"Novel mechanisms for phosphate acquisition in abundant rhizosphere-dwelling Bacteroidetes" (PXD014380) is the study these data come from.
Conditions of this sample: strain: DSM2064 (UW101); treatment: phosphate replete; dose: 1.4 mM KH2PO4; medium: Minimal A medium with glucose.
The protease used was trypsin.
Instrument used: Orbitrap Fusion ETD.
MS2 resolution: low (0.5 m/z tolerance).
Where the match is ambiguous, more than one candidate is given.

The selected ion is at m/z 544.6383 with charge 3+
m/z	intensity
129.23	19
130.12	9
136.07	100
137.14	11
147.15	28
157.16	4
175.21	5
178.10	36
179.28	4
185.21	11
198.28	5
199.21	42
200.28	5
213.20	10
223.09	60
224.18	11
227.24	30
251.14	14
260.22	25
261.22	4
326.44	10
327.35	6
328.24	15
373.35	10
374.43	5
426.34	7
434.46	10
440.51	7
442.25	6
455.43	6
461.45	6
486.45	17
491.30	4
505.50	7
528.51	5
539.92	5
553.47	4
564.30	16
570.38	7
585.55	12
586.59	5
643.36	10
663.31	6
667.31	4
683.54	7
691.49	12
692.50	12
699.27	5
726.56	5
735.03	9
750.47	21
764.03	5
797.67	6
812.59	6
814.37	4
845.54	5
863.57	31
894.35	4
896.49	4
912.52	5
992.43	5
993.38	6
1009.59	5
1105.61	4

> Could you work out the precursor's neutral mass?
1630.893 Da, i.e. (m/z − 1.00728) × 3.

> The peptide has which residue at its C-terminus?
Lysine (K)

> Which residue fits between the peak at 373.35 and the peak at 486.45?
Taking the difference yields 113.10, in agreement with leucine or isoleucine (L/I), residue mass 113.08.

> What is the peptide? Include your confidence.
YSPDDNKNLVLLLK
Assignment confidence: 0.99
Lower-ranked matches: n/a

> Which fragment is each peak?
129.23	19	y1-H2O
130.12	9	unknown
136.07	100	Imm-Y
137.14	11	unknown
147.15	28	y1
157.16	4	unknown
175.21	5	unknown
178.10	36	unknown
179.28	4	unknown
185.21	11	unknown
198.28	5	unknown
199.21	42	unknown
200.28	5	unknown
213.20	10	unknown
223.09	60	a2
224.18	11	unknown
227.24	30	unknown
251.14	14	b2
260.22	25	y2
261.22	4	unknown
326.44	10	unknown
327.35	6	unknown
328.24	15	unknown
373.35	10	y3
374.43	5	unknown
426.34	7	unknown
434.46	10	unknown
440.51	7	unknown
442.25	6	unknown
455.43	6	unknown
461.45	6	unknown
486.45	17	y4
491.30	4	unknown
505.50	7	unknown
528.51	5	unknown
539.92	5	unknown
553.47	4	unknown
564.30	16	unknown
570.38	7	unknown
585.55	12	y5 or y10++
586.59	5	unknown
643.36	10	y11++
663.31	6	unknown
667.31	4	unknown
683.54	7	unknown
691.49	12	y12++
692.50	12	unknown
699.27	5	unknown
726.56	5	unknown
735.03	9	y13++
750.47	21	unknown
764.03	5	unknown
797.67	6	unknown
812.59	6	y7
814.37	4	unknown
845.54	5	unknown
863.57	31	unknown
894.35	4	unknown
896.49	4	unknown
912.52	5	unknown
992.43	5	unknown
993.38	6	unknown
1009.59	5	unknown
1105.61	4	unknown

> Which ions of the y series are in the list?
y1, y2, y3, y4, y7, y11, y12 and y13.

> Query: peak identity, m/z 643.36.
m/z: 643.36 | Ion: y11++ | Description: the last 11 residues (DDNKNLVLLLK), charge 2+